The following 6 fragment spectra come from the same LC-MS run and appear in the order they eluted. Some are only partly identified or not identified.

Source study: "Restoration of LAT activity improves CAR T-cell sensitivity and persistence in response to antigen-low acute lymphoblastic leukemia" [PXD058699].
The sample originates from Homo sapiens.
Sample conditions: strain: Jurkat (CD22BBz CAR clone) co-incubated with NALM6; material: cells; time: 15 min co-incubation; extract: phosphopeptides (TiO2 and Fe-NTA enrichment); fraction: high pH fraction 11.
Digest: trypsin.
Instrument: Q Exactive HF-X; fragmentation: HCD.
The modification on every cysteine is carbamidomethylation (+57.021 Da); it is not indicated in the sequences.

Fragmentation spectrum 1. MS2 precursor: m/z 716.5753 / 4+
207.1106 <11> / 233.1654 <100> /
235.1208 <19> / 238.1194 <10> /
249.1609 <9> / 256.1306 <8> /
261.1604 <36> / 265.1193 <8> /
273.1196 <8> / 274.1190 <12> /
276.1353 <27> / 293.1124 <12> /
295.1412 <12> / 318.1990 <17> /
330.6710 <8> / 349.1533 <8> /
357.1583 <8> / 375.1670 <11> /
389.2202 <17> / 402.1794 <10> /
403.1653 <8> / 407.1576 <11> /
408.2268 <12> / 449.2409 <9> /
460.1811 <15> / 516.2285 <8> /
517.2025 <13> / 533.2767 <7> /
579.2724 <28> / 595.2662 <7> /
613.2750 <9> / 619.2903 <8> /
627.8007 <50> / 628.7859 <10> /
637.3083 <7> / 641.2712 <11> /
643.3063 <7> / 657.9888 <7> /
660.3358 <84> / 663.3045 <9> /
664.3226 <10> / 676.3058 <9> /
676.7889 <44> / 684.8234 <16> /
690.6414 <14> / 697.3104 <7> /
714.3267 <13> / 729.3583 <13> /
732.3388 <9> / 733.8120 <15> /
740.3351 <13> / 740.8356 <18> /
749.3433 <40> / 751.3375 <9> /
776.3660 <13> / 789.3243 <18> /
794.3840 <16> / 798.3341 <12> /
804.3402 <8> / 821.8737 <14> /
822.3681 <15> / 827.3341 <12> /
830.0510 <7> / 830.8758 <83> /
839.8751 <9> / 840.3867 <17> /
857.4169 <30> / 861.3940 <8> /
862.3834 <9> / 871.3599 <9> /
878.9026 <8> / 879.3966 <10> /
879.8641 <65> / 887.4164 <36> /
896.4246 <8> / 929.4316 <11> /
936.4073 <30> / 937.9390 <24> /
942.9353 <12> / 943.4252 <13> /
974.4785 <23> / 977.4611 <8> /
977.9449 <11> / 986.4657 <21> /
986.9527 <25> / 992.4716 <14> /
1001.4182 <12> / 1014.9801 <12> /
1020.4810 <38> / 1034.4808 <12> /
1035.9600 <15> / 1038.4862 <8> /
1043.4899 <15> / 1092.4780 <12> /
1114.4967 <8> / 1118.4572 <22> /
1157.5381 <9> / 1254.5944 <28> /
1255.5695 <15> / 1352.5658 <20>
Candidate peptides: {"IFQGSFGGPTLYENPHYQS[Phospho]PNMHR[Label:13C(6)]": "firm"}
Mods: phosphorylation on S19 and a heavy SILAC label on R24
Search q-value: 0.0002
Taxon: Homo sapiens
Precursor neutral mass: 2862.272 Da
Assignments:
| m/z | ion |
|---|---|
| 318.1990 | y2 |
| 449.2409 | y3 |
| 660.3358 | y5 |
| 330.6710 | y5 2+ |
| 827.3341 | y6 |
| 1118.4572 | y8 |
| 1352.5658 | y10 |
| 676.7889 | y10 2+ |
| 733.8120 | y11 2+ |
| 798.3341 | y12 2+ |
| 879.8641 | y13 2+ |
| 936.4073 | y14 2+ |
| 690.6414 | y16 3+ |
| 1092.4780 | y18 2+ |
| 261.1604 | b2 |
| 389.2202 | b3 |
| 533.2767 | b5 |
| 794.3840 | b8 |
| 643.3063 | y5-NH3 |
| 729.3583 | y6-H3PO4 |
| 857.4169 | y7-H3PO4 |
| 1020.4810 | y8-H3PO4 |
| 1157.5381 | y9-H3PO4 |
| 579.2724 | y9-H3PO4 2+ |
| 1254.5944 | y10-H3PO4 |
| 627.8007 | y10-H3PO4 2+ |
| 684.8234 | y11-H3PO4 2+ |
| 749.3433 | y12-H3PO4 2+ |
| 789.3243 | y12-H2O 2+ |
| 830.8758 | y13-H3PO4 2+ |
| 871.3599 | y13-NH3 2+ |
| 887.4164 | y14-H3PO4 2+ |
| 937.9390 | y15-H3PO4 2+ |
| 986.4657 | y16-H3PO4 2+ |
| 1014.9801 | y17-H3PO4 2+ |
| 1043.4899 | y18-H3PO4 2+ |
| 974.4785 | b10-H2O |
| 233.1654 | a2 |
| 235.1208 | internal-PH |
| 238.1194 | internal-GPT-H2O |
| 256.1306 | internal-GPT |
| 265.1193 | internal-YE-CO |
| 273.1196 | internal-QGS |
| 276.1353 | internal-FQ |
| 293.1124 | internal-YE |
| 349.1533 | internal-GSFG |
| 407.1576 | internal-YEN |

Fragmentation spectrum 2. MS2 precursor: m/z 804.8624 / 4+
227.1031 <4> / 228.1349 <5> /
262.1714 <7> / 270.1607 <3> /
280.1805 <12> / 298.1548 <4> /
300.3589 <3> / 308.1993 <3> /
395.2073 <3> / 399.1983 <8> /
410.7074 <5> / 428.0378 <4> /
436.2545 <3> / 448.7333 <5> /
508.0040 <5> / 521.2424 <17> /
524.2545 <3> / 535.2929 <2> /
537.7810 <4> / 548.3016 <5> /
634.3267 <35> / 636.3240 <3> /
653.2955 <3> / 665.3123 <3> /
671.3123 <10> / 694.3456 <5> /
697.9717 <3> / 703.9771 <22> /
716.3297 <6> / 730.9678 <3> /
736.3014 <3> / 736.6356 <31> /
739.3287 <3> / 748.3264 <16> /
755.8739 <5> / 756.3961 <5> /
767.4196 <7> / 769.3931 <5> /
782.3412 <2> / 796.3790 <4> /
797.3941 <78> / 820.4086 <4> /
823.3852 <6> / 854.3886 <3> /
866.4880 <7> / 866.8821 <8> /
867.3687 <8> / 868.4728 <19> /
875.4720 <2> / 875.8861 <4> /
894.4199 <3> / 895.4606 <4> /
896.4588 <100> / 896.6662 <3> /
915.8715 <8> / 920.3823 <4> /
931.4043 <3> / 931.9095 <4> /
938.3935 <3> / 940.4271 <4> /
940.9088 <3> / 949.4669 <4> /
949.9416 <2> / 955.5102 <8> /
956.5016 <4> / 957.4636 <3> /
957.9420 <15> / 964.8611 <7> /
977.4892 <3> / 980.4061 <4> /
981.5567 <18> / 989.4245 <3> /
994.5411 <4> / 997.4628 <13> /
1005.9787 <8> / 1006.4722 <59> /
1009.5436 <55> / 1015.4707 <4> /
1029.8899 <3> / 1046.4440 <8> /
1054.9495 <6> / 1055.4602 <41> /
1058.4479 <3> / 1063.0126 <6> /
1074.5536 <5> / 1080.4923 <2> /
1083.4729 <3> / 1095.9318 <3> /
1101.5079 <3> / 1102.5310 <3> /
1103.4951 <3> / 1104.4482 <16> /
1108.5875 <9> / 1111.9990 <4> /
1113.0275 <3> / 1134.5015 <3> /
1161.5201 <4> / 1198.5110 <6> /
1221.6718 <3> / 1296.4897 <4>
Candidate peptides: {"R[Label:13C(6)]ENDLYVLPPLQEEEK[Label:2H(4)]HS[Phospho]S[Phospho]EEEDEK[Label:2H(4)]": "good"}
Mods: a heavy SILAC label on R1, a SILAC label on K16, phosphorylation on S18, phosphorylation on S19 and a SILAC label on K25
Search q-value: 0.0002
Taxon: Homo sapiens
Precursor neutral mass: 3215.420 Da
Assignments:
| m/z | ion |
|---|---|
| 280.1805 | y2 |
| 395.2073 | y3 |
| 524.2545 | y4 |
| 653.2955 | y5 |
| 782.3412 | y6 |
| 1104.4482 | y17 2+ |
| 736.6356 | y17 3+ |
| 521.2424 | b4 |
| 634.3267 | b5 |
| 797.3941 | b6 |
| 399.1983 | b6 2+ |
| 896.4588 | b7 |
| 448.7333 | b7 2+ |
| 1009.5436 | b8 |
| 262.1714 | y2-H2O |
| 1055.4602 | y17-H3PO4 2+ |
| 1095.9318 | y17-NH3 2+ |
| 1111.9990 | y18-H3PO4 2+ |
| 769.3931 | a6 |
| 308.1993 | internal-LPP |
| 436.2545 | internal-PPLQ |
| 694.3456 | internal-PPLQEE |

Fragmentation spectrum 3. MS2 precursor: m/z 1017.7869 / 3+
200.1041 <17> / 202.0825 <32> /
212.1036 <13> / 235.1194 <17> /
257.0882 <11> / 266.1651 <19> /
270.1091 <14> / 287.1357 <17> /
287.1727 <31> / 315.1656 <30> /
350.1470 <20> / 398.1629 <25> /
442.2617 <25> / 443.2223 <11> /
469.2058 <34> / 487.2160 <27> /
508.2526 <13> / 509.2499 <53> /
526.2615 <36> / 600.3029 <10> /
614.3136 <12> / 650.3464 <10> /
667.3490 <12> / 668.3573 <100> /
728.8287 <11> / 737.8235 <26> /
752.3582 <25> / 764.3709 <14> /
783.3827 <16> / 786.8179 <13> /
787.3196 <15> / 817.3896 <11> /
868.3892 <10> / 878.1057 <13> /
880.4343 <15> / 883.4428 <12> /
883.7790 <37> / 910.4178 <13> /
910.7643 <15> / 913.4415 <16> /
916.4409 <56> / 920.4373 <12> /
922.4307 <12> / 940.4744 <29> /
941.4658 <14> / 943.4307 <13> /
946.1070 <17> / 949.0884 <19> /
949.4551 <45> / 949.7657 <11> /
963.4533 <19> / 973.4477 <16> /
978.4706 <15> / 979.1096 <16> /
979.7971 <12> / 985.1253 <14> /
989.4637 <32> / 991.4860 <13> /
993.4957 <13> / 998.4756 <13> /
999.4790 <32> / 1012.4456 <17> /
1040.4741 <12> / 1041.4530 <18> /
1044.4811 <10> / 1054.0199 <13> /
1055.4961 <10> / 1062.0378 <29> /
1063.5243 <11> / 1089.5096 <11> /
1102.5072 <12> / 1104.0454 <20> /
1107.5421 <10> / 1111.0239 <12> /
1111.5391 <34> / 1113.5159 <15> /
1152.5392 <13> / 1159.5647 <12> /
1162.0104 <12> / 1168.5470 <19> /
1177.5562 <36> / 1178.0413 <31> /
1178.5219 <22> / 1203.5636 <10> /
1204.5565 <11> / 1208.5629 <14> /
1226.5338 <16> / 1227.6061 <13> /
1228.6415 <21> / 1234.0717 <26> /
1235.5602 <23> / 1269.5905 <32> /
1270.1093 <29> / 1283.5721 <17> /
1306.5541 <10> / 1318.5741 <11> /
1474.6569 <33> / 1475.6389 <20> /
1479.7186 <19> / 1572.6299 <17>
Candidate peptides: {"ESAQAIEDLAGFK[Label:2H(4)]DPAAGHTEES[Phospho]MTDDK[Label:2H(4)]": "tentative", "ESAQAIEDLAGFK[Label:2H(4)]DPAAGHT[Phospho]EESMTDDK[Label:2H(4)]": "speculative", "ESAQAIEDLAGFK[Label:2H(4)]DPAAGHTEESMT[Phospho]DDK[Label:2H(4)]": "speculative"}
Taxon: Homo sapiens
Precursor neutral mass: 3050.339 Da
Assignments (top candidate):
| m/z | ion |
|---|---|
| 266.1651 | y2 |
| 1572.6299 | y14 |
| 786.8179 | y14 2+ |
| 1012.4456 | y18 2+ |
| 1162.0104 | y21 2+ |
| 1226.5338 | y22 2+ |
| 487.2160 | b5 |
| 600.3029 | b6 |
| 1479.7186 | b14 |
| 1041.4530 | y9-H3PO4 |
| 1306.5541 | y12-H3PO4 |
| 1474.6569 | y14-H3PO4 |
| 737.8235 | y14-H3PO4 2+ |
| 963.4533 | y18-H3PO4 2+ |
| 1055.4961 | y20-H3PO4 2+ |
| 1177.5562 | y22-H3PO4 2+ |
| 1234.0717 | y23-H3PO4 2+ |
| 1269.5905 | y24-H3PO4 2+ |
| 270.1091 | b3-H2O |
| 398.1629 | b4-H2O |
| 469.2058 | b5-H2O |
| 985.1253 | precursor-H3PO4 3+ |
| 200.1041 | internal-AAG |
| 287.1357 | internal-SAQ |
| 787.3196 | y14 2+ M+1 |

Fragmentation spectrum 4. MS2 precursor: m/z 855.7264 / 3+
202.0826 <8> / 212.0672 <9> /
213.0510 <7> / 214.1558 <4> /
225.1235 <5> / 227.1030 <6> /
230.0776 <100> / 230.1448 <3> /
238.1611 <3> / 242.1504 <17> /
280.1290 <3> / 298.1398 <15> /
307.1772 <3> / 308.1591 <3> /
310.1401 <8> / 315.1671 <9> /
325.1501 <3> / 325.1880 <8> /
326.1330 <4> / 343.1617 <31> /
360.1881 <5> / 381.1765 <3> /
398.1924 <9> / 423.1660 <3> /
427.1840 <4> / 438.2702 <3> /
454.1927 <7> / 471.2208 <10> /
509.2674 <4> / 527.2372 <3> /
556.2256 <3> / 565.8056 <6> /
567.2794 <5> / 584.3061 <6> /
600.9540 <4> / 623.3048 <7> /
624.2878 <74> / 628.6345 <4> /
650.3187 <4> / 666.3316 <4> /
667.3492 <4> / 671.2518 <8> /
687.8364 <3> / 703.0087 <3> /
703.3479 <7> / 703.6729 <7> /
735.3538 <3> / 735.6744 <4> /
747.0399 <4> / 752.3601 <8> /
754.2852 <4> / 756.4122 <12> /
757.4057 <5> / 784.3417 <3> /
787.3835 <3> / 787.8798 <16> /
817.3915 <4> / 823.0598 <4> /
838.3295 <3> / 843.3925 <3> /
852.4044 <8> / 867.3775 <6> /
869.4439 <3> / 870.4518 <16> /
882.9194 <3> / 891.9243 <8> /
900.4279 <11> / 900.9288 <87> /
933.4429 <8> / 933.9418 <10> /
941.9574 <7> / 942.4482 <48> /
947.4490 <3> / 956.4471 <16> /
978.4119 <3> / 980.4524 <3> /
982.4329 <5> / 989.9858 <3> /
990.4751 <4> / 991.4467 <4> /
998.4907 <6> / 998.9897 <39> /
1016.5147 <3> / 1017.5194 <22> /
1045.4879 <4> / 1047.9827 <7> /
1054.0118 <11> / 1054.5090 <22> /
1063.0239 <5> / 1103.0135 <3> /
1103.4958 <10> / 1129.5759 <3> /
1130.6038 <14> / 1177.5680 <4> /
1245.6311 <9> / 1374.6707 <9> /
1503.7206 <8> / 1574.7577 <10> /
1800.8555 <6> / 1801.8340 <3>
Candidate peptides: {"DNIQLT[Phospho]PEAEEDIFNK[Label:2H(4)]PECGR[Label:13C(6)]": "firm"}
Mods: phosphorylation on T6, a SILAC label on K16 and a heavy SILAC label on R21
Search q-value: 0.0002
Taxon: Homo sapiens
Precursor neutral mass: 2564.157 Da
Assignments:
| m/z | ion |
|---|---|
| 238.1611 | y2 |
| 398.1924 | y3 |
| 527.2372 | y4 |
| 624.2878 | y5 |
| 756.4122 | y6 |
| 870.4518 | y7 |
| 1017.5194 | y8 |
| 509.2674 | y8 2+ |
| 1130.6038 | y9 |
| 565.8056 | y9 2+ |
| 1245.6311 | y10 |
| 1374.6707 | y11 |
| 687.8364 | y11 2+ |
| 1503.7206 | y12 |
| 752.3601 | y12 2+ |
| 1574.7577 | y13 |
| 787.8798 | y13 2+ |
| 852.4044 | y14 2+ |
| 1800.8555 | y15 |
| 900.9288 | y15 2+ |
| 991.4467 | y16 2+ |
| 1047.9827 | y17 2+ |
| 230.0776 | b2 |
| 343.1617 | b3 |
| 471.2208 | b4 |
| 584.3061 | b5 |
| 843.3925 | y14-H2O 2+ |
| 891.9243 | y15-H2O 2+ |
| 942.4482 | y16-H3PO4 2+ |
| 982.4329 | y16-H2O 2+ |
| 998.9897 | y17-H3PO4 2+ |
| 1063.0239 | y18-H3PO4 2+ |
| 1103.0135 | y18-H2O 2+ |
| 1103.4958 | y18-NH3 2+ |
| 212.0672 | b2-H2O |
| 213.0510 | b2-NH3 |
| 325.1501 | b3-H2O |
| 326.1330 | b3-NH3 |
| 454.1927 | b4-NH3 |
| 567.2794 | b5-NH3 |
| 667.3492 | b6-H3PO4 |
| 202.0826 | a2 |
| 315.1671 | a3 |
| 823.0598 | precursor-H3PO4 3+ |
| 214.1558 | internal-IQ-CO |
| 227.1030 | internal-PE |
| 242.1504 | internal-IQ |
| 280.1290 | internal-PEA-H2O |
| 298.1398 | internal-PEA |
| 423.1660 | internal-QLT[Phospho] |
| 427.1840 | internal-PEAE |
| 556.2256 | internal-PEAEE |
| 671.2518 | internal-PEAEED |

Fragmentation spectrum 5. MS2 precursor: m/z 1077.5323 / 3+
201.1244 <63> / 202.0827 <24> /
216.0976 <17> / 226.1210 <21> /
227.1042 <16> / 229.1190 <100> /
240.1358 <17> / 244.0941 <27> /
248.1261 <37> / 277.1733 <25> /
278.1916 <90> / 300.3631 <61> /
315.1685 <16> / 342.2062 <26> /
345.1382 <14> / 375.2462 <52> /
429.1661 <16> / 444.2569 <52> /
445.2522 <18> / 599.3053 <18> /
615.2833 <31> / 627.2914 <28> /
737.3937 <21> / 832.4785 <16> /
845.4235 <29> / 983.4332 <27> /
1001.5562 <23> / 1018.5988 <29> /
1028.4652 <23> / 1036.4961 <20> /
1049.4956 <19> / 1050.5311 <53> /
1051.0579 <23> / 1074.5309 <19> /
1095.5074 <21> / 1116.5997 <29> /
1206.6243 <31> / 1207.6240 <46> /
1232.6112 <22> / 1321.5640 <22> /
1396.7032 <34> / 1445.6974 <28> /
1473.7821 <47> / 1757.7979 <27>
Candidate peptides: {"DLLSDNGSESLPHSAAYPFLGTLGNK[Label:2H(4)]PS[Phospho]PR[Label:13C(6)]": "tentative"}
Precursor neutral mass: 3229.575 Da
Assignments:
| m/z | ion |
|---|---|
| 278.1916 | y2 |
| 845.4235 | y7 |
| 1116.5997 | y10 |
| 1473.7821 | y13 |
| 737.3937 | y13 2+ |
| 1050.5311 | y19 2+ |
| 229.1190 | b2 |
| 342.2062 | b3 |
| 1757.7979 | b17 |
| 1018.5988 | y10-H3PO4 |
| 1001.5562 | y19-H3PO4 2+ |
| 1206.6243 | y22-NH3 2+ |
| 1049.4956 | b20-NH3 2+ |
| 201.1244 | a2 |
| 627.2914 | internal-PHSAAY |

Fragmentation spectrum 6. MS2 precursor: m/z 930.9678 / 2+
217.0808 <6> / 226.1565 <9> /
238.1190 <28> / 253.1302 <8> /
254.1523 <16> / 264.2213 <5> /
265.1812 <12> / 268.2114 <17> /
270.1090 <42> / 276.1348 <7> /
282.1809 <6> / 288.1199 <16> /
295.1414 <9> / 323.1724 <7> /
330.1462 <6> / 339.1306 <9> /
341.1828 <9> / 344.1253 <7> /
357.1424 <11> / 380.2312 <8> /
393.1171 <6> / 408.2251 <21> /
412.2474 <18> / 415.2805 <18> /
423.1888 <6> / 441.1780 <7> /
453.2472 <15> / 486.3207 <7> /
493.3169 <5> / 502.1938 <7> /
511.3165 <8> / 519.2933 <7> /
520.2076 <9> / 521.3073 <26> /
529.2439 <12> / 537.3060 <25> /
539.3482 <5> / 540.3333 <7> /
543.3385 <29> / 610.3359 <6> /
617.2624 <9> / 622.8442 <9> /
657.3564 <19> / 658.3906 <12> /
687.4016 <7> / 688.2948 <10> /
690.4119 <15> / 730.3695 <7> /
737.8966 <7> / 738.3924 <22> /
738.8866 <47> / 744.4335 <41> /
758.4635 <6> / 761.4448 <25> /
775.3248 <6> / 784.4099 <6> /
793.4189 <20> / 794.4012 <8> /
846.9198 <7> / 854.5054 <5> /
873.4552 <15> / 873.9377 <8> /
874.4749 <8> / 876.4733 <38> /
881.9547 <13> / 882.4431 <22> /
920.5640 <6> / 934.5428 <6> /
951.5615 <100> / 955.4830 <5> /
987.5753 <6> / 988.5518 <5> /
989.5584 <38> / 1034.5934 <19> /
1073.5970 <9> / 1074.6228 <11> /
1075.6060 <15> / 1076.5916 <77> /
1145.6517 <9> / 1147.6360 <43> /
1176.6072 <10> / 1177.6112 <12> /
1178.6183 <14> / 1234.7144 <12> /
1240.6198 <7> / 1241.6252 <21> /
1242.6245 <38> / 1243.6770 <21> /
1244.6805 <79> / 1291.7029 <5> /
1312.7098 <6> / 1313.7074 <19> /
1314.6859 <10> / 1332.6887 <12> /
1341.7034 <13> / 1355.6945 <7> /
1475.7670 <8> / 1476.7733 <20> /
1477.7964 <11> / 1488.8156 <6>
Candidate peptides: {"SGMPGVSLT[Phospho]PPVFVFNK[Label:2H(4)]": "fair", "SGMPGVS[Phospho]LTPPVFVFNK[Label:2H(4)]": "speculative"}
Taxon: Homo sapiens
Precursor neutral mass: 1859.921 Da
Assignments (top candidate):
| m/z | ion |
|---|---|
| 265.1812 | y2 |
| 412.2474 | y3 |
| 511.3165 | y4 |
| 658.3906 | y5 |
| 854.5054 | y7 |
| 951.5615 | y8 |
| 1332.6887 | y11 |
| 793.4189 | y14 2+ |
| 529.2439 | b6 |
| 1034.5934 | y9-H3PO4 |
| 1234.7144 | y11-H3PO4 |
| 1314.6859 | y11-H2O |
| 744.4335 | y14-H3PO4 2+ |
| 784.4099 | y14-H2O 2+ |